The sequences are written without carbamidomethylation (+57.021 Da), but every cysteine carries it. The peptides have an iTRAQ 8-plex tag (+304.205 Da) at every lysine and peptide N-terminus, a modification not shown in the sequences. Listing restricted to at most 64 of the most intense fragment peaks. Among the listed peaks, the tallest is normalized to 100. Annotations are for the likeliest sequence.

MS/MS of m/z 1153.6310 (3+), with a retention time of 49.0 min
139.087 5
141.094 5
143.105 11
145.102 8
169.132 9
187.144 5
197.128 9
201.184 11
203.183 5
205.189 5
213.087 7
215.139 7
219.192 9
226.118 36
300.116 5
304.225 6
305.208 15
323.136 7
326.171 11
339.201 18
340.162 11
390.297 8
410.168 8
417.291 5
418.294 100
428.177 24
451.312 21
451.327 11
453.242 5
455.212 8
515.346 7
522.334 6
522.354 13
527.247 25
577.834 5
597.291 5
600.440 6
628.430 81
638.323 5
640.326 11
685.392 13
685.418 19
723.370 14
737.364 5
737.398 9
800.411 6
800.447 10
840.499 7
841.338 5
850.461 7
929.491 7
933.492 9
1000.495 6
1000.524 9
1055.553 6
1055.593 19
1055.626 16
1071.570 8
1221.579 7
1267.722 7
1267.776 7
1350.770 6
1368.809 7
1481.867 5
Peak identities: 169.132 internal-PV-CO; 187.144 internal-IT-CO; 197.128 internal-PV; 213.087 internal-PD; 215.139 internal-IT; 226.118 internal-PQ; 300.116 internal-PDS; 326.171 internal-IPD; 339.201 internal-PQL; 340.162 internal-NPQ; 390.297 a1; 418.294 b1; 428.177 internal-PDSQ; 451.312 y1; 453.242 internal-INPQ; 455.212 internal-PVEE; 515.346 b2; 522.354 y2; 527.247 internal-PDSQV; 597.291 internal-PVEEAA; 600.440 a3; 628.430 b3; 640.326 internal-PDSQVI; 685.418 y3; 800.447 y4; 840.499 b5; 929.491 y5; 1000.524 y6; 1055.593 b7; 1071.570 y7; 1267.776 b9; 1350.770 b10-H2O; 1368.809 b10; 1481.867 b11
Match: LPIPDSQVITINPQLPVEEAAEDYAK [secure, 99%]
Modified residues: only the fixed ones
Formula: C142[13C]14H252N36[15N]2O49
Precursor mass error: -2.7 ppm
Share of listed intensity explained: 69%
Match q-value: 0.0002
Source protein: 6-phosphogluconolactonase (PGLS, A0ABI8AAT1)

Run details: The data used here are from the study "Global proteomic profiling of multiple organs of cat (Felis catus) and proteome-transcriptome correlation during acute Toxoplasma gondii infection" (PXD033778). The sample was taken from Felis catus. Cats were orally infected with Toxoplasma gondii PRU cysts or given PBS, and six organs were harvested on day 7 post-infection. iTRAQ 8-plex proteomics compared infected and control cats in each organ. Recorded for this sample: time: 7 days post-infection. Protein cleavage by trypsin. Instrument: TripleTOF 5600.